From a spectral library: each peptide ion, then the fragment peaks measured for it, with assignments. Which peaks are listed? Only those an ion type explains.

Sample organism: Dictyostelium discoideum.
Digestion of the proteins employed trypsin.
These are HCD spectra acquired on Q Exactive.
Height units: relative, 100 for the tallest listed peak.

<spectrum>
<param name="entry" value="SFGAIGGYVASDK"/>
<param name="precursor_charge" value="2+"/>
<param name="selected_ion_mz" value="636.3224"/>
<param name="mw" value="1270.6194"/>
<mzs>120.081 129.103 130.087 136.076 147.113 157.134 171.113 185.129 207.114 228.135 235.109 262.141 276.134 278.115 292.131 335.171 349.173 363.167 420.214 739.363 796.388 1037.533</mzs>
<intensities>78 46 17 41 38 4 6 5 100 5 32 5 5 11 63 12 15 18 25 12 57 31</intensities>
<ion>"F immonium" "y1-H2O" "y1-NH3" "Y immonium" "y1" "internal AI-CO" "internal IG" "internal AI" "a2" "internal IGG" "b2" "y2" "internal FGA" "internal GGY" "b3" "a4" "y3" "b4" "y4" "y7" "y8" "y11"</ion>
</spectrum>
Confidence in the match: confident, 99%

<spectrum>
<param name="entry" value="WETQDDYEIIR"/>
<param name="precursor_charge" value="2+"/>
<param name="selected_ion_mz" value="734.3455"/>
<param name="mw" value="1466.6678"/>
<mzs>136.076 159.092 175.119 316.130 401.288 693.392 808.417 923.441 1034.480 1152.563</mzs>
<intensities>64 100 64 18 21 44 42 54 17 98</intensities>
<ion>"Y immonium" "W immonium" "y1" "b2" "y3" "y5" "y6" "y7" "y8-NH3" "y9"</ion>
</spectrum>
Confidence in the match: confident, 99%

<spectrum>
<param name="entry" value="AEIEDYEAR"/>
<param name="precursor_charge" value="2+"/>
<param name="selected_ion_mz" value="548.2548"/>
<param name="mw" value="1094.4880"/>
<mzs>86.097 102.056 173.093 174.094 175.120 201.087 246.156 538.266 653.288 764.319 782.332 895.418</mzs>
<intensities>100 40 60 6 10 61 36 24 38 8 64 48</intensities>
<ion>"L/I immonium" "E immonium" "a2" "a2+i" "y1" "b2" "y2" "y4" "y5" "y6-H2O" "y6" "y7"</ion>
</spectrum>
Confidence in the match: confident, 99%

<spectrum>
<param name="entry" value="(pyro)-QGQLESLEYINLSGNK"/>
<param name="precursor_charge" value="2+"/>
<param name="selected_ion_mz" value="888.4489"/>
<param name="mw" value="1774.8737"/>
<mzs>129.103 243.134 269.126 280.093 297.120 318.180 382.209 405.210 410.204 539.244 608.270 626.277 632.339 908.478 1019.527 1037.531 1150.622 1237.652</mzs>
<intensities>4 5 4 4 100 9 19 21 30 16 6 7 31 17 6 24 7 24</intensities>
<ion>"y1-H2O" "internal LE" "a3" "b3-NH3" "b3" "y3" "a4" "y4" "b4" "b5" "b6-H2O" "b6" "y6" "y8" "y9-H2O" "y9" "y10" "y11"</ion>
</spectrum>
Confidence in the match: confident, 99%

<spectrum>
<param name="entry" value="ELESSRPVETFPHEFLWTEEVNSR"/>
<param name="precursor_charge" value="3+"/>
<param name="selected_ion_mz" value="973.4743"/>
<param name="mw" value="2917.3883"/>
<mzs>207.125 235.120 262.153 364.163 376.196 475.263 604.309 702.349 733.351 755.369 819.893 822.395 834.398 893.429 949.968 967.808 1020.472 1027.507 1128.545 1133.563 1247.630 1275.627 1280.621 1392.664 1409.683</mzs>
<intensities>8 36 6 10 7 8 8 8 28 50 53 13 59 42 13 29 100 12 13 46 45 96 70 10 43</intensities>
<ion>"internal PH-CO" "internal PH" "y2" "internal PHE" "y3" "y4" "y5" "b6" "y6" "b13^2" "b14^2" "y13^2" "y7" "b15^2" "b16^2" "prec-NH3^3" "y8" "b9" "b10" "y9" "a11" "b11" "y10" "y11-NH3" "y11"</ion>
</spectrum>
Confidence in the match: confident, 99%